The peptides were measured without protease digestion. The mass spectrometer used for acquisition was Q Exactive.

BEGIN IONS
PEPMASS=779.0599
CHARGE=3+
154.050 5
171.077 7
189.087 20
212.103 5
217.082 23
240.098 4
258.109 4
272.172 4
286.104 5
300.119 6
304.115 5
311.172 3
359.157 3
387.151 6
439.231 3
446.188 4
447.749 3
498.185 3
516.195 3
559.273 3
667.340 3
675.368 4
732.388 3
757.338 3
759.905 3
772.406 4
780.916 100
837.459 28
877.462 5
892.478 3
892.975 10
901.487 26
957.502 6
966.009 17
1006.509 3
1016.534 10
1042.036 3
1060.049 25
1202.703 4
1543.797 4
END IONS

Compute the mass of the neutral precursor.
Result 2334.158 Da; calc: (m/z − 1.00728) × 3.

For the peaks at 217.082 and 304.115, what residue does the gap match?
The gap equals 87.033 and corresponds to serine (S), which has a residue mass of 87.032.

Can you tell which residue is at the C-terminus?
The residue is arginine (R).

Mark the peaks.
272.172 [y2 +PR] | 447.749 [y8 2+] | 675.368 [y12 2+] | 732.388 [y13 2+ +N] | 780.916 [y14 2+ +P] | 901.487 [y16 2+ +QL] | 966.009 [y17 2+ +E] | 1016.534 [y18 2+ +T] | 1060.049 [y19 2+ +S] | 217.082 [b2 +SE] | 304.115 [b3 +S] | 877.462 [y8-NH3] | 439.231 [y8-NH3 2+] | 1006.509 [y9-NH3] | 1543.797 [y14-NH3] | 772.406 [y14-NH3 2+] | 892.478 [y16-H2O 2+] | 892.975 [y16-NH3 2+] | 957.502 [y17-NH3 2+] | 286.104 [b3-H2O] | 387.151 [b4-H2O] | 516.195 [b5-H2O] | 757.338 [b7-H2O] | 189.087 [a2] | 212.103 [int(PN)] | 240.098 [int(EQ-H2O)] | 258.109 [int(EQ)] | 311.172 [int(PNV)] | 359.157 [int(TEQ)] | 446.188 [int(STEQ)] | 667.340 [int(PNVQVE)]

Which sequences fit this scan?
1) SESTEQLPNVQVEGPTPNRPR (0.98)

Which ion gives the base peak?
What appears at m/z 780.916 is y14 2+, namely the last 14 residues (PNVQVEGPTPNRPR), charge 2+.